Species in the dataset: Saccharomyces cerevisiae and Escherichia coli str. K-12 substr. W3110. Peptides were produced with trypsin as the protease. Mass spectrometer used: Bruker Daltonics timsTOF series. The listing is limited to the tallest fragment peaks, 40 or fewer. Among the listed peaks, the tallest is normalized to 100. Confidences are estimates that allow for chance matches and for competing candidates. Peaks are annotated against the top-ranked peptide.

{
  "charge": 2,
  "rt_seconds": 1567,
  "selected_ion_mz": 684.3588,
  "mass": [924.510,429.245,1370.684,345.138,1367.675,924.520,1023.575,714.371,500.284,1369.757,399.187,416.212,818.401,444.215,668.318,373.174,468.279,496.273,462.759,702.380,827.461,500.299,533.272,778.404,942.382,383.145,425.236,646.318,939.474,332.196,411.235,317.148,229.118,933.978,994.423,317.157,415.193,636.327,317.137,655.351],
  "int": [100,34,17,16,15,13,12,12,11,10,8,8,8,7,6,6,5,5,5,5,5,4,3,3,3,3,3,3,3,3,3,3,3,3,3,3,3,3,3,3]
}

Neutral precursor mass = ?
1366.703 Da, i.e. (m/z − 1.00728) × 2.

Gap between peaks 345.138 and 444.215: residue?
With a residue mass of 99.068, valine (V) matches the gap of 99.077.

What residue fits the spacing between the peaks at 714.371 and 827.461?
The gap is 113.090, which matches leucine or isoleucine (L/I), residue mass 113.084.

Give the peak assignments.
y3 332.196, y4 429.245, y5 500.284, y7 714.371, y8 827.461, y9 924.510, y9^2+ 462.759, y10 1023.575, b4 345.138, b5 444.215, b10 939.474, y4-18 411.235, b7-18 636.327, a5 416.212, internal EV 229.118, internal VPLD 425.236, internal PLDVA 496.273

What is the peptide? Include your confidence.
ASGEVPLDVAPQGK 99%

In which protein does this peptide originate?
Beta-galactosidase (lacZ, Q8X685, Escherichia coli), residues 665 to 678.